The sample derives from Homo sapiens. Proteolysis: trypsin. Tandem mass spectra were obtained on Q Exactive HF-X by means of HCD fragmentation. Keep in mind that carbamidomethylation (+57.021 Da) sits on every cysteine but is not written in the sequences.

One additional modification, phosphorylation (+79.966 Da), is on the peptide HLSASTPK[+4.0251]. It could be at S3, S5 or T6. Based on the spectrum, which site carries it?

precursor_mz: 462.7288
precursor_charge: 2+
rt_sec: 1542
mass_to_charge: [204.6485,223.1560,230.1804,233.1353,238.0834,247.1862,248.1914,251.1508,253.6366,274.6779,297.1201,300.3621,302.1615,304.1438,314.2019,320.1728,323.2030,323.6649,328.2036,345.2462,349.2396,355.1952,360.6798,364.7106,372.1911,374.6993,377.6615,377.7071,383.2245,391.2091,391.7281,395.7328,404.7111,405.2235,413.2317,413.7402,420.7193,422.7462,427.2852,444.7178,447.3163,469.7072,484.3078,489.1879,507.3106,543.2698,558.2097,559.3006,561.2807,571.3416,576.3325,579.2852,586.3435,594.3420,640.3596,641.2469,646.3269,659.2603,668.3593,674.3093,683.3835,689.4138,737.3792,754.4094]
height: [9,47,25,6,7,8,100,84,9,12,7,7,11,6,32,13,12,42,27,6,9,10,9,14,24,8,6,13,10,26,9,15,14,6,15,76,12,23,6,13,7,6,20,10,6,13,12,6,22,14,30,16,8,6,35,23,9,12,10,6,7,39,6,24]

S3 bears the modification, and the peptide is HLS[+79.9663]ASTPK[+4.0251]. Fits S3, not S5: b4 at 489.1879 and y5 at 507.3106. The observation of y3 at 349.2396, b4 at 489.1879 and y5 at 507.3106 is consistent with S3 and inconsistent with T6.

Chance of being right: 98%
Peak annotations: 248.19 = y2, 349.24 = y3, 507.31 = y5, 674.31 = y6, 251.15 = b2, 489.19 = b4, 230.18 = y2-H2O, 576.33 = y6-H3PO4, 689.41 = y7-H3PO4, 320.17 = b3-H3PO4, 391.21 = b4-H3PO4, 558.21 = b5-H2O, 579.29 = b6-H3PO4, 659.26 = b6-H2O, 223.16 = a2, 413.74 = prec-H3PO4^2